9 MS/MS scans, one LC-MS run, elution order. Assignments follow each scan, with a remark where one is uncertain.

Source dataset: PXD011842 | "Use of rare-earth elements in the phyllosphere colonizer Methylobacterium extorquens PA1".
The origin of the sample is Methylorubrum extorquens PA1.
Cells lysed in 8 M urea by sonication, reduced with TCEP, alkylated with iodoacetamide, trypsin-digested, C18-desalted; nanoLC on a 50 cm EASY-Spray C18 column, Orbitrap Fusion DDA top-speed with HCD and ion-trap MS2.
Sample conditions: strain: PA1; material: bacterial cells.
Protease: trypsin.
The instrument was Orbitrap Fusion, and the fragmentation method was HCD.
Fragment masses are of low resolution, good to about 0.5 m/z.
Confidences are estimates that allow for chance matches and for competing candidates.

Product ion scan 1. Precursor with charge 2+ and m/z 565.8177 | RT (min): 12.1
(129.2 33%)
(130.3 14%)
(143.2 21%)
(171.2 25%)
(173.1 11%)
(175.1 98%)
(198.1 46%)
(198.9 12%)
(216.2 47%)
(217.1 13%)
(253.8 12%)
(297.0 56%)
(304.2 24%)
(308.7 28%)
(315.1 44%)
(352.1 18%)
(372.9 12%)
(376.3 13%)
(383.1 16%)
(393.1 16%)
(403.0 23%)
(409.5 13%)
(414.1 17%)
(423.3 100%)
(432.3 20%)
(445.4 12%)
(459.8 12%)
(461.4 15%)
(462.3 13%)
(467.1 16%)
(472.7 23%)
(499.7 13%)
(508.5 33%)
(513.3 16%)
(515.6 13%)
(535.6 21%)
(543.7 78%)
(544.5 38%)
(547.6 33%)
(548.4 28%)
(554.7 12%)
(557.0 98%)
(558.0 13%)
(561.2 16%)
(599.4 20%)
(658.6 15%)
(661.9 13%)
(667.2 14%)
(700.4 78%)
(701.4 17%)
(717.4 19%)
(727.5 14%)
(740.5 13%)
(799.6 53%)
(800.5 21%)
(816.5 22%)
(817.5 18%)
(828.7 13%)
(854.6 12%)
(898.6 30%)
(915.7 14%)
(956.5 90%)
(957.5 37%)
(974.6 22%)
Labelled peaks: nothing assigned
Putative peptide: unknown

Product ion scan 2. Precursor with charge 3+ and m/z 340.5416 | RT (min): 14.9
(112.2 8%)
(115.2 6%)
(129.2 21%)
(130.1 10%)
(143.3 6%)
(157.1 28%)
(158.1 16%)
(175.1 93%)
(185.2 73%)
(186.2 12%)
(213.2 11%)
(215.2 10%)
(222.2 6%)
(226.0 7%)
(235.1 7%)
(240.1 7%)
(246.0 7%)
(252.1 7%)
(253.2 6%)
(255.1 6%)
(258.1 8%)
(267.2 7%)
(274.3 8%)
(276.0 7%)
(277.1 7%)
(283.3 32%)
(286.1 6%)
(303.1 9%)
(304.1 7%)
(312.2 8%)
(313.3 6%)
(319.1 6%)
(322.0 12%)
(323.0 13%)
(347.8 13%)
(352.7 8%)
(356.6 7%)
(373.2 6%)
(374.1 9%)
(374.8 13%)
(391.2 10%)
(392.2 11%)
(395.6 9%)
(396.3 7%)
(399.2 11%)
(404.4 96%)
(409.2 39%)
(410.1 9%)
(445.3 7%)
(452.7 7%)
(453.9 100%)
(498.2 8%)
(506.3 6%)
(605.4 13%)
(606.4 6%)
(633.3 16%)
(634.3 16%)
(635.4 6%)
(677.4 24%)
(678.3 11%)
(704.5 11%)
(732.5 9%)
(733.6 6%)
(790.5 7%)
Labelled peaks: 175.1 y1 +R | 312.2 y2 +H | 409.2 y3 +P | 283.3 y4²⁺ +R | 347.8 y5²⁺ +E | 404.4 y6²⁺ +I | 453.9 y7²⁺ +V | 303.1 y7³⁺ | 213.2 b2 +IV | 391.2 y3-H2O | 392.2 y3-NH3 | 185.2 a2 | 157.1 y1-H2O or y2²⁺ | 410.1 y3 isotope
Putative peptide: IVIERPHR
Estimated confidence: 99%

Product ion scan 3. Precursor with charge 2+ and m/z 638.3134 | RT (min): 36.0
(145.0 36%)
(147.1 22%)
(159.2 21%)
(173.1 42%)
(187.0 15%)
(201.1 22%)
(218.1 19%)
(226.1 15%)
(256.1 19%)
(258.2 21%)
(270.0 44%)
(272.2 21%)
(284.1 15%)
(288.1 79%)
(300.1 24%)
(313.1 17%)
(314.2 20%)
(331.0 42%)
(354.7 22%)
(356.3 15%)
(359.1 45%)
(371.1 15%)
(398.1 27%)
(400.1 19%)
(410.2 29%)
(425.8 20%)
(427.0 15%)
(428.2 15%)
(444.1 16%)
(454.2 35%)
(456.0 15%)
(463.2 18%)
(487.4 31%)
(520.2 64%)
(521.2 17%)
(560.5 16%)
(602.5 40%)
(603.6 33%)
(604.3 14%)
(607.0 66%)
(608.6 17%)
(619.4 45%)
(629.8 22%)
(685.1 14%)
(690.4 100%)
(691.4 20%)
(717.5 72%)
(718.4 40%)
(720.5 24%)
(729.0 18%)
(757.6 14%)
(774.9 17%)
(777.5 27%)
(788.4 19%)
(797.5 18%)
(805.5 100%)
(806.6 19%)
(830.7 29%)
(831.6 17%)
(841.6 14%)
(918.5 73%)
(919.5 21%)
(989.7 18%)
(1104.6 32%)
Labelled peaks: 288.1 y2 +LR | 487.4 y4 +AQ | 602.5 y5 +D | 717.5 y6 +D | 830.7 y7 +L | 201.1 b2 +EA | 359.1 b4 +TG | 284.1 b3-H2O | 173.1 a2 | 718.4 y6 isotope | 831.6 y7 isotope
Putative peptide: EATGSLDDAQLR
Estimated confidence: 95%

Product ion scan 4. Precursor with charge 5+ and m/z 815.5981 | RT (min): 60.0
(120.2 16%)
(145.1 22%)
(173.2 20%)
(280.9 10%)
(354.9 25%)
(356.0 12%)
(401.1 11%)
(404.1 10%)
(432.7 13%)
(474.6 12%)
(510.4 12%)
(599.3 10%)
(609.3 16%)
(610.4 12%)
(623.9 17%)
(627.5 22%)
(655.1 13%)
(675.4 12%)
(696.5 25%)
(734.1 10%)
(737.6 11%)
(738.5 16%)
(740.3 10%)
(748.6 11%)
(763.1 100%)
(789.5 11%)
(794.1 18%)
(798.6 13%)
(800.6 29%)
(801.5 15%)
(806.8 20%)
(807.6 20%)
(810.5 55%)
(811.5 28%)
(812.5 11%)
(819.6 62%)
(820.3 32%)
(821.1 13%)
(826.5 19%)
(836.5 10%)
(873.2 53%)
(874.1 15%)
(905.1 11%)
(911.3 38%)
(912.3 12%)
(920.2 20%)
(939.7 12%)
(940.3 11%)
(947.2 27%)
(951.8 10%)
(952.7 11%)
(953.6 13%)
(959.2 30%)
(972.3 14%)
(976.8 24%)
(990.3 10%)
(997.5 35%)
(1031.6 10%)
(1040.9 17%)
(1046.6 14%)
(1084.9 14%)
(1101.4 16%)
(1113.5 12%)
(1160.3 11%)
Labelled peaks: 810.5 y8 | 734.1 y20³⁺ | 763.1 y21³⁺ +S | 819.6 y23³⁺ +GL | 873.2 y24³⁺ +C[Carbamidomethyl] | 959.2 y27³⁺ +GSN | 173.2 b2 +TA | 401.1 b4 +VE | 738.5 b7 +THV | 820.3 b23³⁺ | 145.1 a2 | 997.5 y28³⁺ or b28³⁺ | 120.2 Imm-F | 811.5 y8 isotope
Putative peptide: TAVETHVSLFDGSNC[Carbamidomethyl]GLSLTDRPAFSVQHHPEASPGPR
Estimated confidence: 85%
Close rivals: other, probability 15%

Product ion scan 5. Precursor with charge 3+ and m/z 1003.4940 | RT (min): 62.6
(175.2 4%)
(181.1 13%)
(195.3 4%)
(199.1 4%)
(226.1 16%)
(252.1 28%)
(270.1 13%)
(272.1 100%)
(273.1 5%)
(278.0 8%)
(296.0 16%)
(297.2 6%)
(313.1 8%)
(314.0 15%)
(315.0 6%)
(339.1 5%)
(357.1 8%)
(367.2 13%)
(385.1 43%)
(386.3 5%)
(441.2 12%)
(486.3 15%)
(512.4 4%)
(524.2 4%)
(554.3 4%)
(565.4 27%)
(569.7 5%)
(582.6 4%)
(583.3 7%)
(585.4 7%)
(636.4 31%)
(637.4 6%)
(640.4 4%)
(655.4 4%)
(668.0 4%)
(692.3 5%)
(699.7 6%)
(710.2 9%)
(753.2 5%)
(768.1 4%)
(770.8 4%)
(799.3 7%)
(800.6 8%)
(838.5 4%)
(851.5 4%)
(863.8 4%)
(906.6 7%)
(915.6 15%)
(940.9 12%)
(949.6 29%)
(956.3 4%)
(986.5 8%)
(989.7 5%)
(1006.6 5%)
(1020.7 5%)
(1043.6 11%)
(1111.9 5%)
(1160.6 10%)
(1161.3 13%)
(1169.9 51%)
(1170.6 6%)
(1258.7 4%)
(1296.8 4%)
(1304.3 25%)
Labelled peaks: nothing assigned
Putative peptide: not identified

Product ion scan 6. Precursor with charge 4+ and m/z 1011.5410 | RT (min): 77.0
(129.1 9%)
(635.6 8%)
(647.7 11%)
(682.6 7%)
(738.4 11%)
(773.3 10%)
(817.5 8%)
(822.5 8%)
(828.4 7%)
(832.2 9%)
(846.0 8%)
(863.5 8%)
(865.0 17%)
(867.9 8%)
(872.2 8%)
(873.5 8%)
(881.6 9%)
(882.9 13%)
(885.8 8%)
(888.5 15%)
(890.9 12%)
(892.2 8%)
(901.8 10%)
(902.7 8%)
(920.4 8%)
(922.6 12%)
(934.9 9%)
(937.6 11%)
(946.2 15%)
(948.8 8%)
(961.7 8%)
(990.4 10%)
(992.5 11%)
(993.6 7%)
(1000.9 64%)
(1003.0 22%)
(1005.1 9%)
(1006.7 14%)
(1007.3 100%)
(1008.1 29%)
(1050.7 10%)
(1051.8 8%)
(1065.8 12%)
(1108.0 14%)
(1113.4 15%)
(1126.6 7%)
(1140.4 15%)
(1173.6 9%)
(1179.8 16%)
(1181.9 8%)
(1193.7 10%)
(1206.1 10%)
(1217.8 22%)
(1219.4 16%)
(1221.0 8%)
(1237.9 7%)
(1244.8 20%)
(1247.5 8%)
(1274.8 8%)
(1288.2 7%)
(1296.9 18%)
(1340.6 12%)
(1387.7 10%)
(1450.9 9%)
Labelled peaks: nothing assigned
Putative peptide: unassigned

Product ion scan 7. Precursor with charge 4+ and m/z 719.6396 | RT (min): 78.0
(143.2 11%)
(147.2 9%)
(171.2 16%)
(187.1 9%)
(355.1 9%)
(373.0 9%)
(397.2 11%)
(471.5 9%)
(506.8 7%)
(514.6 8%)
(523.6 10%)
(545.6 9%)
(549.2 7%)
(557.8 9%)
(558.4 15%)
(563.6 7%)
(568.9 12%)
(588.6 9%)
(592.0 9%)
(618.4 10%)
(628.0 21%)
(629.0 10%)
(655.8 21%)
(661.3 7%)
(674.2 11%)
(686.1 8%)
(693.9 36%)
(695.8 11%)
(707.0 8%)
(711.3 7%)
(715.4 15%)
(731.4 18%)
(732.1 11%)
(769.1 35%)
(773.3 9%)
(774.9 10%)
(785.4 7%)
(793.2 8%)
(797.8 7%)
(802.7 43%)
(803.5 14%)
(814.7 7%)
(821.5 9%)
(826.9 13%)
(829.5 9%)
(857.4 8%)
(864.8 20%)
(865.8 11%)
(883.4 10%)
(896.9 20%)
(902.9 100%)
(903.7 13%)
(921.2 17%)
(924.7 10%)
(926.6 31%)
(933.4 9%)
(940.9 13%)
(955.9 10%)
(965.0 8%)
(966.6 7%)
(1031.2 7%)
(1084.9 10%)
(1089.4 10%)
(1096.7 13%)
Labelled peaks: nothing assigned
Putative peptide: not identified

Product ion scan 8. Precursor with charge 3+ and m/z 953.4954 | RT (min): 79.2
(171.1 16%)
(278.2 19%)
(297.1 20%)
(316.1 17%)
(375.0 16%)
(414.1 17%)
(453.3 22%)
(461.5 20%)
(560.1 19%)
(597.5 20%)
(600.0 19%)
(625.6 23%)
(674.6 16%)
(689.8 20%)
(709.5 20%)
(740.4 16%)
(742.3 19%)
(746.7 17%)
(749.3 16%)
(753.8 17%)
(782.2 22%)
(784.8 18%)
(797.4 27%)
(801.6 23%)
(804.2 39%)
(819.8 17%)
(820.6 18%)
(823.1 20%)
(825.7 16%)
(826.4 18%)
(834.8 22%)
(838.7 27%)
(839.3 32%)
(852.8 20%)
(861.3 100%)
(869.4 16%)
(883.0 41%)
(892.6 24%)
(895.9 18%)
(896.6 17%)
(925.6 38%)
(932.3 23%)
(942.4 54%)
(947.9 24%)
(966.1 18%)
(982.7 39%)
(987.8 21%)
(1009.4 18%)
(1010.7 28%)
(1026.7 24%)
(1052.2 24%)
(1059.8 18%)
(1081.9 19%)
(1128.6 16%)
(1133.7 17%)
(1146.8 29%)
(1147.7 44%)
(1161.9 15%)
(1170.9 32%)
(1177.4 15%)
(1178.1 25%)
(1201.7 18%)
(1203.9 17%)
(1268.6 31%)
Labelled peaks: nothing assigned
Putative peptide: not identified

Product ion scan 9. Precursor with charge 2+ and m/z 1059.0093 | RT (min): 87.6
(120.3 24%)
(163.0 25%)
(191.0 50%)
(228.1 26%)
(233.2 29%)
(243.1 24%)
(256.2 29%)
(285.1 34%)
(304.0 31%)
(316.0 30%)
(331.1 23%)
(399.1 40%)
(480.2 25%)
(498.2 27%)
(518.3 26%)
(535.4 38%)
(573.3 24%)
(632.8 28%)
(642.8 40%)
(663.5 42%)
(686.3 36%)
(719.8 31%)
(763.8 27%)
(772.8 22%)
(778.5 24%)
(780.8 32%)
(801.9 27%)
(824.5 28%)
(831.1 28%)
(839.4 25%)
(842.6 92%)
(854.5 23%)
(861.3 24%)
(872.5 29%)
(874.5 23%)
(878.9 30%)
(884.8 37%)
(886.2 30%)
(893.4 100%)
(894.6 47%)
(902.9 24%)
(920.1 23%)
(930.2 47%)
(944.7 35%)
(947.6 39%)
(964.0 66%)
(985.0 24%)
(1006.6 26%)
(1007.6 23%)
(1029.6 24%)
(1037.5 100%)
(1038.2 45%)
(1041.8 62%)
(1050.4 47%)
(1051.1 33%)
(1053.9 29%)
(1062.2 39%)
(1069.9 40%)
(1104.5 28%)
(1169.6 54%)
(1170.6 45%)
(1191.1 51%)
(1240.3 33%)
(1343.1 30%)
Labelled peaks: nothing assigned
Putative peptide: no reliable match